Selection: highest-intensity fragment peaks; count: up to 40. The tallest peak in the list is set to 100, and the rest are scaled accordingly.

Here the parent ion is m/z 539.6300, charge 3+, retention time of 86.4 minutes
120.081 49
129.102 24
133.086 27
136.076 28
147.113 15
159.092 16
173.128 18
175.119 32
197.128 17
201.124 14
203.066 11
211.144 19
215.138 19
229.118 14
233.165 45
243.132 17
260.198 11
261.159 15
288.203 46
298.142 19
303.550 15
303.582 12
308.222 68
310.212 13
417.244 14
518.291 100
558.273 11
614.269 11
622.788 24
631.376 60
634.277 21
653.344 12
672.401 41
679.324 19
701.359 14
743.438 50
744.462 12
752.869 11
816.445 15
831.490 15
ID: ELLDSIDSLLTELR (prob. 0.99)
Precursor mass error: +0.8 ppm | Share of listed intensity explained: 34% | Cleavages seen: 9 of 13 | From protein: Nucleotide exchange factor SIL1 (SIL1, Q32KV6) | Residues: 449-462 | Organism: Bos taurus | Precursor neutral mass: 1615.868 Da | Residues the ladder does not order: E1-L2, L3-S5, I6-D7
Assignments: 175.12 y1; 215.14 a2; 243.13 b2; 288.20 y2; 417.24 y3; 518.29 y4; 558.27 b5; 631.38 y5; 653.34 b6-H2O; 744.46 y6; 831.49 y7

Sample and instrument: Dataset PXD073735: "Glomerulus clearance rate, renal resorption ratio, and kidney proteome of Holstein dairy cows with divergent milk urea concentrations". Material from Bos taurus was analysed. Experimental condition: strain: German Holstein; material: kidney cortex and medulla; medium: total mixed ration, 15% crude protein. Cleavage enzyme: trypsin. Instrument for these spectra: Q Exactive HF.